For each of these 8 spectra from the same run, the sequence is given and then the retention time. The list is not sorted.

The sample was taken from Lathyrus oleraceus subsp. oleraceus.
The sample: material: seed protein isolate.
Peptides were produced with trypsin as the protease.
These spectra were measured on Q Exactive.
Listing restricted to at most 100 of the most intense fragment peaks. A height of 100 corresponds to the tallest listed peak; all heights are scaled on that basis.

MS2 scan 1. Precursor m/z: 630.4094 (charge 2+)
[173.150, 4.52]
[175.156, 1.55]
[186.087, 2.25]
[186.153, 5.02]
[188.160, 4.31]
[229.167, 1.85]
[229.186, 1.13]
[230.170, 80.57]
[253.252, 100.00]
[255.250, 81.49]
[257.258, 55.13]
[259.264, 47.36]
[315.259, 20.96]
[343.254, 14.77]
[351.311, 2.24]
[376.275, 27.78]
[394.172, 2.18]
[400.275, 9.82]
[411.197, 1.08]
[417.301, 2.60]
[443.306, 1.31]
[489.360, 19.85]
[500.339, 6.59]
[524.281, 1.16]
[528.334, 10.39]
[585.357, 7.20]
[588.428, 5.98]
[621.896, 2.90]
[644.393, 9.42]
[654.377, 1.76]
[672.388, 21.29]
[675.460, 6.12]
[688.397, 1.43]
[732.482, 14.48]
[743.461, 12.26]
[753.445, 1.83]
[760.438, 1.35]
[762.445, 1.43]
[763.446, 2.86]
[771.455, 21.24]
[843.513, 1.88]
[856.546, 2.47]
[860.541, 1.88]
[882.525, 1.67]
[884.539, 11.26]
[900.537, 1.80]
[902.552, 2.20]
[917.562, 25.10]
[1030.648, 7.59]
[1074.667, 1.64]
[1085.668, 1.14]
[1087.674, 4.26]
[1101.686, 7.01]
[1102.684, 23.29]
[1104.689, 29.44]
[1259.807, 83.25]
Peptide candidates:
#1 (tmt)-IGQGSVIK(tmt) (firm, 99%)
Identified fragments:
  376.275 y1+
  489.360 y2+
  588.428 y3+
  675.460 y4+
  732.482 y5+
  860.541 y6+
  917.562 y7+
  343.254 b1+
  400.275 b2+
  528.334 b3+
  585.357 b4+
  672.388 b5+
  771.455 b6+
  884.539 b7+
  843.513 y6-NH3+
  900.537 y7-NH3+
  654.377 b5-H2O+
  753.445 b6-H2O+
  315.259 a1+
  500.339 a3+
  644.393 a5+
  743.461 a6+
  856.546 a7+
  621.896 precursor-NH3++
  1259.807 precursor+
  230.170 cleaved tag
RT: 42.7 min

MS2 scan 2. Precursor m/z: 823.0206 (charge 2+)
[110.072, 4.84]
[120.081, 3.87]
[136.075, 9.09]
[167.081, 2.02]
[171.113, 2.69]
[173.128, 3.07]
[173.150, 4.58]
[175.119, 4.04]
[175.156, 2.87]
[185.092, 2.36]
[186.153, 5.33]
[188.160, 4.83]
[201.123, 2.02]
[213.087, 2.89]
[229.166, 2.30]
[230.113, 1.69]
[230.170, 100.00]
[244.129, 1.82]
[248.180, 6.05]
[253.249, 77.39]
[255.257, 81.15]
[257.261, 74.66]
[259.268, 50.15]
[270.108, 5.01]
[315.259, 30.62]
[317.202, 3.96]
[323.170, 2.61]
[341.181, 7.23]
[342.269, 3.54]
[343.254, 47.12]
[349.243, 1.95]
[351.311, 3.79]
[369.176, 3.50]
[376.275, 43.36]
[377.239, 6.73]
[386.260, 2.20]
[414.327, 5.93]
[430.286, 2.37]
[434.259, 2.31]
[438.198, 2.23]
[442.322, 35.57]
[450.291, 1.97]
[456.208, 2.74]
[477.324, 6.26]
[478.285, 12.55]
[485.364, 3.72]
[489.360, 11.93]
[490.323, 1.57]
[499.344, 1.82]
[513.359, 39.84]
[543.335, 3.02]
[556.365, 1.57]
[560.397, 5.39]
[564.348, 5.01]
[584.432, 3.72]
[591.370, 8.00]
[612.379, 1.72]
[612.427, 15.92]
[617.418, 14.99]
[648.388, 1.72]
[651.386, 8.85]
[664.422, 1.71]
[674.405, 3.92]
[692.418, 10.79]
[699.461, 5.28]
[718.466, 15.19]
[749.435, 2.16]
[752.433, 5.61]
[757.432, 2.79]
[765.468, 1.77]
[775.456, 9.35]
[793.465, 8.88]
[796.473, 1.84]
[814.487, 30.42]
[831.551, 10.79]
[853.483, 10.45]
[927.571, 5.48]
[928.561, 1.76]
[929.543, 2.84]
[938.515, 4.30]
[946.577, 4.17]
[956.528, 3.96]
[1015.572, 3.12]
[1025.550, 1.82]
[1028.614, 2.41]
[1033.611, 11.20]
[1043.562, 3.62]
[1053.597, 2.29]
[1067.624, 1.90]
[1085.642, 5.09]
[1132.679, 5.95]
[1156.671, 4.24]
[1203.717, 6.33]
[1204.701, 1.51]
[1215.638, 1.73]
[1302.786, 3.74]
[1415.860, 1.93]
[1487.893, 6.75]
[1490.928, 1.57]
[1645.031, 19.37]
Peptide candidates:
#1 (tmt)-IVAVSDITGAIK(tmt) (firm, 99%)
Identified fragments:
  376.275 y1+
  489.360 y2+
  560.397 y3+
  617.418 y4+
  718.466 y5+
  831.551 y6+
  946.577 y7+
  1033.611 y8+
  1132.679 y9+
  1203.717 y10+
  1302.786 y11+
  343.254 b1+
  442.322 b2+
  513.359 b3+
  612.427 b4+
  699.461 b5+
  814.487 b6+
  927.571 b7+
  1028.614 b8+
  1085.642 b9+
  1156.671 b10+
  928.561 y7-H2O+
  929.543 y7-NH3+
  796.473 b6-H2O+
  1067.624 b9-H2O+
  315.259 a1+
  414.327 a2+
  485.364 a3+
  584.432 a4+
  1645.031 precursor+
  230.113 TGA internal
  230.170 cleaved tag
RT: 69.0 min

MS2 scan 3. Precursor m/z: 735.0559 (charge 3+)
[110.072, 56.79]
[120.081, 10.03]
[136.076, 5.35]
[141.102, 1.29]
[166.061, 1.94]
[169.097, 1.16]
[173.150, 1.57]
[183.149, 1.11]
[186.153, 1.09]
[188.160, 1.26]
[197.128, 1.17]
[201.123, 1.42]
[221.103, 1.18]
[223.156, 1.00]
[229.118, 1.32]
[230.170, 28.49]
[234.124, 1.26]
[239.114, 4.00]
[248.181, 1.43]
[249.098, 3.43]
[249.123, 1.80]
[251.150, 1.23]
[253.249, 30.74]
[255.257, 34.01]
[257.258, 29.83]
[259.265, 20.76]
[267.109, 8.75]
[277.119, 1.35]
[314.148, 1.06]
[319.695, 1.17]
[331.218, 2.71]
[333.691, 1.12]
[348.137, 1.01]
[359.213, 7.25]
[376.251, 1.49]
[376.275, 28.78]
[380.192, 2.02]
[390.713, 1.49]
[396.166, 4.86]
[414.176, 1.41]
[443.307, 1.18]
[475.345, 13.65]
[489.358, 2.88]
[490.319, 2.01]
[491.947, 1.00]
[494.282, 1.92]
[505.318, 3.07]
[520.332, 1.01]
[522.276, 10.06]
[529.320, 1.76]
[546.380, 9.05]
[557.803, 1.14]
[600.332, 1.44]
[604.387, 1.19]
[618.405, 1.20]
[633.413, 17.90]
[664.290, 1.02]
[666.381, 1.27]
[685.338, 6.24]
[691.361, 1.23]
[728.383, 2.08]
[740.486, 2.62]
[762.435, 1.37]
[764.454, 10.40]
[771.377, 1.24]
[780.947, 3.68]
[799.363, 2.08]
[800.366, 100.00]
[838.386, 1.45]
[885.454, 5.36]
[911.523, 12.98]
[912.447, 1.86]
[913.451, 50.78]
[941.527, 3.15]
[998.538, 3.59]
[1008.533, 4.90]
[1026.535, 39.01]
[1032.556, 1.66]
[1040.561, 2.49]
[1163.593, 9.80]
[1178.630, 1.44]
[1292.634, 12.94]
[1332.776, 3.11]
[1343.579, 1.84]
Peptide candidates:
#1 (tmt)-EYYDLLHEFMSAVK(tmt) (firm, 99%)
Identified fragments:
  376.275 y1+
  475.345 y2+
  546.380 y3+
  633.413 y4+
  764.454 y5+
  911.523 y6+
  1040.561 y7+
  359.213 b1+
  522.276 b2+
  685.338 b3+
  800.366 b4+
  913.451 b5+
  1026.535 b6+
  1163.593 b7+
  1292.634 b8+
  1008.533 b6-H2O+
  331.218 a1+
  494.282 a2+
  885.454 a5+
  998.538 a6+
  201.123 DL-CO internal
  223.156 LH-CO internal
  229.118 DL internal
  239.114 HE-CO internal
  249.098 HE-H2O internal
  249.123 EF-CO internal
  251.150 LH internal
  267.109 HE internal
  277.119 EF internal
  380.192 LHE internal
  396.166 HEF-H2O internal
  414.176 HEF internal
  110.072 immonium H
  120.081 immonium F
  136.076 immonium Y
  230.170 cleaved tag
RT: 86.9 min

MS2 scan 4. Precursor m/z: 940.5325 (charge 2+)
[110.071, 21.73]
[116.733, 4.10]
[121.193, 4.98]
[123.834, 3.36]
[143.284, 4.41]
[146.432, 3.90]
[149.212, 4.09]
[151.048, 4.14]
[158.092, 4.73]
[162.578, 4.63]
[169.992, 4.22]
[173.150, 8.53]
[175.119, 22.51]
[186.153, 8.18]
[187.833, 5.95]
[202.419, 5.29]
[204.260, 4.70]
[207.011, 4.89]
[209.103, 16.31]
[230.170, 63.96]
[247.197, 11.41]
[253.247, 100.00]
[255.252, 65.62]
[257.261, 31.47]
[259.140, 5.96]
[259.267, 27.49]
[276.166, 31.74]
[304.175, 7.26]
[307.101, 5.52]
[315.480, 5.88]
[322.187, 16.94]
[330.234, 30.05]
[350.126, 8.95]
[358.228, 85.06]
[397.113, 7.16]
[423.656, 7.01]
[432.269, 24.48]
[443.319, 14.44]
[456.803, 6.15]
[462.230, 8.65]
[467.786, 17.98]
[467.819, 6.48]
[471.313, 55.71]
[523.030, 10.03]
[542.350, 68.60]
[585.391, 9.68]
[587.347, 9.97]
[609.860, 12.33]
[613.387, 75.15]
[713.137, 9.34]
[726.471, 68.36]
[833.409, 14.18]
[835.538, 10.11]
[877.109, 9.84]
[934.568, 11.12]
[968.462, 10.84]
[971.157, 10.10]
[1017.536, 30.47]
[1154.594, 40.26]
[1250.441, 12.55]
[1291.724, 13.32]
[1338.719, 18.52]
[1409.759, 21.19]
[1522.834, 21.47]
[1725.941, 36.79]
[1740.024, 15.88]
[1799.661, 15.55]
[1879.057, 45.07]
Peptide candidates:
#1 (tmt)-QLAALHALGNISGETR (firm, 99%)
Identified fragments:
  175.119 y1+
  276.166 y2+
  462.230 y4+
  833.409 y8+
  1017.536 y10+
  1154.594 y11+
  1338.719 y13+
  1409.759 y14+
  1522.834 y15+
  358.228 b1+
  471.313 b2+
  542.350 b3+
  613.387 b4+
  726.471 b5+
  934.568 b7+
  609.860 b10++
  158.092 y1-NH3+
  259.140 y2-NH3+
  330.234 a1+
  443.319 a2+
  585.391 a4+
  209.103 HA internal
  322.187 ALH internal
  110.071 immonium H
  230.170 cleaved tag
RT: 52.1 min

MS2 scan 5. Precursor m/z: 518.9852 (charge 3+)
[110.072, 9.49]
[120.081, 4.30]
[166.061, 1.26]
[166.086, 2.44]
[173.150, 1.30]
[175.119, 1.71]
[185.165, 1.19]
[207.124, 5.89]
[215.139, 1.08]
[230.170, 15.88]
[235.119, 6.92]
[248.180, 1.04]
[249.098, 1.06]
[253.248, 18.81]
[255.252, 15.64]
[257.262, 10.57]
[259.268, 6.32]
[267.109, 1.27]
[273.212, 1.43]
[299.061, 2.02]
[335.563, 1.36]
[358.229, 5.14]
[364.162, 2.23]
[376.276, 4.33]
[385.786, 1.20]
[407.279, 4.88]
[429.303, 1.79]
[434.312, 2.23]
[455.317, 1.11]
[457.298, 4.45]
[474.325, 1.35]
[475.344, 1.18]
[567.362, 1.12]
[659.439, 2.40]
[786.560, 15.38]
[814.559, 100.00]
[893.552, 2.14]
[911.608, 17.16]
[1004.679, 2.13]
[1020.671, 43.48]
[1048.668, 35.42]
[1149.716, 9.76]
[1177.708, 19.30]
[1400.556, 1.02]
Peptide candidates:
#1 (tmt)-AGVK(tmt)PHELVF (firm, 99%)
Identified fragments:
  166.086 y1+
  358.229 b2+
  457.298 b3+
  814.559 b4+
  911.608 b5+
  1048.668 b6+
  1177.708 b7+
  273.212 a1+
  429.303 a3+
  786.560 a4+
  1020.671 a6+
  1149.716 a7+
  207.124 PH-CO internal
  235.119 PH internal
  249.098 HE-H2O internal
  267.109 HE internal
  364.162 PHE internal
  455.317 K(tmt)P internal
  110.072 immonium H
  120.081 immonium F
  230.170 cleaved tag
RT: 47.6 min

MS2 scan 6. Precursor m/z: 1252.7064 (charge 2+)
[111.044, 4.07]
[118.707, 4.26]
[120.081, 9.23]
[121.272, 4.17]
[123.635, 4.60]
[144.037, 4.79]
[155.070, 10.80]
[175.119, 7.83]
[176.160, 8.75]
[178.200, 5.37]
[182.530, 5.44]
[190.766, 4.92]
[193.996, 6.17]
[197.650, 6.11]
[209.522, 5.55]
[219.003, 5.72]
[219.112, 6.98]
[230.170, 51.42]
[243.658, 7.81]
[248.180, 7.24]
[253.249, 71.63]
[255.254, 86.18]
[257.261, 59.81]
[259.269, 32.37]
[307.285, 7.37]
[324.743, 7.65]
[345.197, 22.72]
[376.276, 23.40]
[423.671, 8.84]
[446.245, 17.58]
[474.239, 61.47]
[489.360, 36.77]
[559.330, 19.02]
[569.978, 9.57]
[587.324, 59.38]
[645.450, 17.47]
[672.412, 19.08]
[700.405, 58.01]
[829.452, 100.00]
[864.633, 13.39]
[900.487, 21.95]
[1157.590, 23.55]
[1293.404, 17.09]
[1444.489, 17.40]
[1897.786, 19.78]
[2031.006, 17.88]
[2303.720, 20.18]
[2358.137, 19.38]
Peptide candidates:
#1 (tmt)-DELLEAAGELFANVASGVLK(tmt) (firm, 99%)
Identified fragments:
  376.276 y1+
  489.360 y2+
  645.450 y4+
  345.197 b1+
  474.239 b2+
  587.324 b3+
  700.405 b4+
  829.452 b5+
  900.487 b6+
  1157.590 b9+
  446.245 a2+
  559.330 a3+
  672.412 a4+
  219.112 FA internal
  120.081 immonium F
  230.170 cleaved tag
RT: 111.0 min

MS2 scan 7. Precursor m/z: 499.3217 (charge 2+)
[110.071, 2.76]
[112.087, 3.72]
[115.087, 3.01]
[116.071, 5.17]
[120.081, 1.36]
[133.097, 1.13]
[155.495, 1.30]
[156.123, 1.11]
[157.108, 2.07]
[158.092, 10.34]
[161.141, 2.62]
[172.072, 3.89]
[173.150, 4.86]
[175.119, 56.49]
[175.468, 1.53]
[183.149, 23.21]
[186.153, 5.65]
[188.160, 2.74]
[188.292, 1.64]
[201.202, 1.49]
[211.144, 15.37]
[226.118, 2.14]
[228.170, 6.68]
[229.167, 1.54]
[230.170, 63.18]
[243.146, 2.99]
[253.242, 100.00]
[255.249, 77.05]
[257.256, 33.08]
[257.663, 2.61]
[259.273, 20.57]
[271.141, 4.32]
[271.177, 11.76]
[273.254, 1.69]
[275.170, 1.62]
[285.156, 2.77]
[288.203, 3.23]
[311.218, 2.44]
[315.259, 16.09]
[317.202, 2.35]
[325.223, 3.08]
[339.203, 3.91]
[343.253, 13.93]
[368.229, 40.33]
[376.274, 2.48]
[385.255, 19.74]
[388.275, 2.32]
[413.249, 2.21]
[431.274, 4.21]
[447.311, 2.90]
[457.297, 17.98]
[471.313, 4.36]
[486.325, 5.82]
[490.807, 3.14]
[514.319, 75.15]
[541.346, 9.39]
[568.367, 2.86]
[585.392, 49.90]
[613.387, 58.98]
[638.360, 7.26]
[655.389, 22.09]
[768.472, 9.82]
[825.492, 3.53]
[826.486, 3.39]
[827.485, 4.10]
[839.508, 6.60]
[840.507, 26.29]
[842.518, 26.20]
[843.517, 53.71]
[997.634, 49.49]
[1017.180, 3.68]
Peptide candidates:
#1 (tmt)-INGVPLR (firm, 99%)
Identified fragments:
  175.119 y1+
  288.203 y2+
  385.255 y3+
  541.346 y5+
  271.177 y5++
  655.389 y6+
  343.253 b1+
  457.297 b2+
  514.319 b3+
  613.387 b4+
  157.108 y1-H2O+
  158.092 y1-NH3+
  368.229 y3-NH3+
  638.360 y6-NH3+
  315.259 a1+
  486.325 a3+
  585.392 a4+
  490.807 precursor-NH3++
  997.634 precursor+
  271.141 NGV internal
  112.087 immonium R-NH3
  230.170 cleaved tag
RT: 42.3 min

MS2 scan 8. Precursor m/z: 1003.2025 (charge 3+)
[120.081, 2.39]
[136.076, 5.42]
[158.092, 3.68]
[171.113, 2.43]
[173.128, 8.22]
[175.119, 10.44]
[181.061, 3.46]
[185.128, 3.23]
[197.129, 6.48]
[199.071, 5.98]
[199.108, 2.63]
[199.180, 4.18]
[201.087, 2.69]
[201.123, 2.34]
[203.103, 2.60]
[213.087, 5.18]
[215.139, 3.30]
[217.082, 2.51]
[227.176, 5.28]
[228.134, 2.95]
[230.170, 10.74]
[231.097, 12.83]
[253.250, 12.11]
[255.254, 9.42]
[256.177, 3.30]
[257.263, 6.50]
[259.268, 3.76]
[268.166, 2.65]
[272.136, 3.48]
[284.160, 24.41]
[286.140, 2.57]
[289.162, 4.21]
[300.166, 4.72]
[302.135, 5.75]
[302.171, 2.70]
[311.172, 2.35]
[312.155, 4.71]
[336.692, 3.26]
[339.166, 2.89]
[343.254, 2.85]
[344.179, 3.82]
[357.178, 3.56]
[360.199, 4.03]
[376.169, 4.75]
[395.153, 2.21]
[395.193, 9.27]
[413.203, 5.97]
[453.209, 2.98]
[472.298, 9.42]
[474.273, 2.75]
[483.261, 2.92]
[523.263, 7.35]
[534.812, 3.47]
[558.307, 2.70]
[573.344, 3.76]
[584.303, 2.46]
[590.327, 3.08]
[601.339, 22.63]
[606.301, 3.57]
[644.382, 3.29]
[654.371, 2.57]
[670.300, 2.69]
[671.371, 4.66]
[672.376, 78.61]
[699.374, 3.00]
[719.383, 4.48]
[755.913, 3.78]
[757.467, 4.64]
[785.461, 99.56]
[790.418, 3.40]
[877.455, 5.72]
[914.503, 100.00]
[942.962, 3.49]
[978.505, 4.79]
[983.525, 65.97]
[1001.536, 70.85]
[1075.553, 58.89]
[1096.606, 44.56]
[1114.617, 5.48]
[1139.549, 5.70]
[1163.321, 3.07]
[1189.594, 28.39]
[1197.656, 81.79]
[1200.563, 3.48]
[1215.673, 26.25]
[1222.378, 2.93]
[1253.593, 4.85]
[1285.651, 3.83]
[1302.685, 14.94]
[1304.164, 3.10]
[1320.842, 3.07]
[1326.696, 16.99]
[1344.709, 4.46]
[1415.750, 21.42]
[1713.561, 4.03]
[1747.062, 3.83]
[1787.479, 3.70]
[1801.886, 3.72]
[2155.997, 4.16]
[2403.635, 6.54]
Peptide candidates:
#1 (tmt)-LEEAIESLTEAIILNPTSAIM(ox)YANR (firm, 99%)
Identified fragments:
  175.119 y1+
  289.162 y2+
  360.199 y3+
  523.263 y4+
  670.300 y5+
  1139.549 y10+
  1253.593 y11+
  343.254 b1+
  472.298 b2+
  601.339 b3+
  672.376 b4+
  785.461 b5+
  914.503 b6+
  1001.536 b7+
  1114.617 b8+
  1215.673 b9+
  1344.709 b10+
  1415.750 b11+
  158.092 y1-NH3+
  272.136 y2-NH3+
  606.301 y5-CH4SO+
  719.383 y6-CH4SO+
  790.418 y7-CH4SO+
  877.455 y8-CH4SO+
  978.505 y9-CH4SO+
  1075.553 y10-CH4SO+
  1189.594 y11-CH4SO+
  1302.685 y12-CH4SO+
  654.371 b4-H2O+
  983.525 b7-H2O+
  1096.606 b8-H2O+
  1197.656 b9-H2O+
  1326.696 b10-H2O+
  573.344 a3+
  644.382 a4+
  757.467 a5+
  171.113 PT-CO internal
  173.128 SL-CO internal
  185.128 AI internal
  197.129 LT-H2O internal
  199.071 ES-H2O internal
  199.108 PT internal
  199.180 II-CO internal
  201.087 EA internal
  201.123 SL internal
  203.103 TE-CO internal
  213.087 TE-H2O internal
  215.139 LT internal
  217.082 ES internal
  227.176 II internal
  228.134 LN internal
  231.097 TE internal
  284.160 SLT-H2O internal
  286.140 PTS internal
  302.135 TEA internal
  302.171 SLT internal
  344.179 LTE internal
  357.178 PTSA internal
  136.076 immonium Y
  230.170 cleaved tag
RT: 110.2 min